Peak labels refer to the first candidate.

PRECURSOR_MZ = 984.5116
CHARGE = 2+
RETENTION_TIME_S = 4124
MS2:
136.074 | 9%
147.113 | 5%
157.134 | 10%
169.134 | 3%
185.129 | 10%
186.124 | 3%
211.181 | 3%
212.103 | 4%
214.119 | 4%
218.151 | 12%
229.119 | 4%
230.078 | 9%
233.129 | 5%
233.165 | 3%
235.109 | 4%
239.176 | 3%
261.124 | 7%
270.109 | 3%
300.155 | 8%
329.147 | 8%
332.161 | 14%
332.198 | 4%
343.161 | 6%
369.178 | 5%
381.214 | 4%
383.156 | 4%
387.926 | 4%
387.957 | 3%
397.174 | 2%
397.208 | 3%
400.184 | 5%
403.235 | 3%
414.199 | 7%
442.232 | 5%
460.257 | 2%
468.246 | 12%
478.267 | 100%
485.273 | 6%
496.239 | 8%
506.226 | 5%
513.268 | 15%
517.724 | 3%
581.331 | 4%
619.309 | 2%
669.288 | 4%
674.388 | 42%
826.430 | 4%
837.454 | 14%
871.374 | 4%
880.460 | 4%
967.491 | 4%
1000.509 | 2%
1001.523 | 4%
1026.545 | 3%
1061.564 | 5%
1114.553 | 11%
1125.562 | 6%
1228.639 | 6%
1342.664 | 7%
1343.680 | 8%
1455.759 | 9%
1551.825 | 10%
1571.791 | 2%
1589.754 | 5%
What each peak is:
y1	147.113
y2	218.151
y3	381.214
y4	478.267
y6	674.388
y7	837.454
y8	1000.509
y9	1114.553
y11	1342.664
y12	1455.759
b2	185.129
b3	300.155
b4	414.199
b5	513.268
y4-H2O	460.257
y14-NH3^2+	826.430
b4-NH3	397.174
b5-NH3	496.239
a2	157.134
a5	485.273
internal-NV-CO	186.124
internal-NV	214.119
internal-LD	229.119
internal-DN	230.078
internal-YP-CO	233.129
internal-YA	235.109
internal-YP	261.124
internal-DNV	329.147
internal-PYA	332.161
internal-LDN	343.161
internal-LDNV	442.232
internal-DLNY	506.226
imm(Y)	136.074
Call: ALDNVIDLNYYPVPYAK - firm, 99%
Formula: C93H138N20O27; Theoretical neutral mass: 1967.0040 Da; Error: +2.3 ppm; Matched intensity: 72%; Cleavages seen: 13 of 16; Measured neutral mass: 1967.009 Da

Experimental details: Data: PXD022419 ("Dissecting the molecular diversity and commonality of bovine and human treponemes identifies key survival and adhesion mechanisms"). Sample conditions: organism: Treponema phagedenis; material: cell pellet. Protease for the digest: trypsin. The data come from Q Exactive.